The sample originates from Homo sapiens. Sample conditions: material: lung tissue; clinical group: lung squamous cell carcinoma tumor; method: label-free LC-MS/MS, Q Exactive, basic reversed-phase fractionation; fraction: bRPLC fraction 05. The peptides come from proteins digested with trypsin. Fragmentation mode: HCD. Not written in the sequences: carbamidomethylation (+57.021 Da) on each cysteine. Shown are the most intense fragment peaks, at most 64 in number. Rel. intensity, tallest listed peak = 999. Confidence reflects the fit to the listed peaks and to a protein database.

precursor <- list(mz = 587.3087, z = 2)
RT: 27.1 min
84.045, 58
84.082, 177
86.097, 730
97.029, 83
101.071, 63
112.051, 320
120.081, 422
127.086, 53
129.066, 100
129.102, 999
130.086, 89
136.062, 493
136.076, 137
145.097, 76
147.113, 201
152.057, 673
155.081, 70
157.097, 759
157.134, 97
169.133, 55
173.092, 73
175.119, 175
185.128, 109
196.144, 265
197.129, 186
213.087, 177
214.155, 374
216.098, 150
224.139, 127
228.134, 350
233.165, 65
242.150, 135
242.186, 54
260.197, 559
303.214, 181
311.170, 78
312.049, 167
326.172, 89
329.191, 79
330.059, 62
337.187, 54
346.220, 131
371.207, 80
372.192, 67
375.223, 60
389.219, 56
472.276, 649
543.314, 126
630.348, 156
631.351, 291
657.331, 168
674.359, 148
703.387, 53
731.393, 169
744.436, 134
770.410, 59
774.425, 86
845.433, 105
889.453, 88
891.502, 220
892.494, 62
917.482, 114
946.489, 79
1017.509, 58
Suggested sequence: (+43.01)-LATNTSAPDLK
Chance of being right: 0.99
Mods: carbamylation on the N-terminus; Calculated monoisotopic mass: 1172.6037 Da; Precursor error: -0.7 ppm; Backbone bonds with an ion: 10 of 10; Organism: Homo sapiens; Measured neutral mass: 1172.603 Da; Order not shown by the fragments: none
Annotated peaks:
84.045, 58 unassigned
84.082, 177 imm(K-17)
86.097, 730 imm(L/I)
97.029, 83 unassigned
101.071, 63 unassigned
112.051, 320 unassigned
120.081, 422 unassigned
127.086, 53 unassigned
129.066, 100 unassigned
129.102, 999 a1
130.086, 89 y1-17
136.062, 493 unassigned
136.076, 137 unassigned
145.097, 76 AT-28 internal
147.113, 201 y1
152.057, 673 unassigned
155.081, 70 AT-18 internal
157.097, 759 b1
157.134, 97 unassigned
169.133, 55 unassigned
173.092, 73 AT internal
175.119, 175 unassigned
185.128, 109 unassigned
196.144, 265 unassigned
197.129, 186 unassigned
213.087, 177 PD internal
214.155, 374 unassigned
216.098, 150 TN internal
224.139, 127 unassigned
228.134, 350 b2
233.165, 65 unassigned
242.150, 135 unassigned
242.186, 54 y2-18
260.197, 559 y2
303.214, 181 unassigned
311.170, 78 b3-18
312.049, 167 unassigned
326.172, 89 PDL internal
329.191, 79 unassigned
330.059, 62 unassigned
337.187, 54 unassigned
346.220, 131 unassigned
371.207, 80 unassigned
372.192, 67 unassigned
375.223, 60 y3
389.219, 56 unassigned
472.276, 649 y4
543.314, 126 y5
630.348, 156 y6
631.351, 291 unassigned
657.331, 168 unassigned
674.359, 148 unassigned
703.387, 53 unassigned
731.393, 169 y7
744.436, 134 unassigned
770.410, 59 unassigned
774.425, 86 unassigned
845.433, 105 y8
889.453, 88 unassigned
891.502, 220 unassigned
892.494, 62 unassigned
917.482, 114 unassigned
946.489, 79 y9
1017.509, 58 unassigned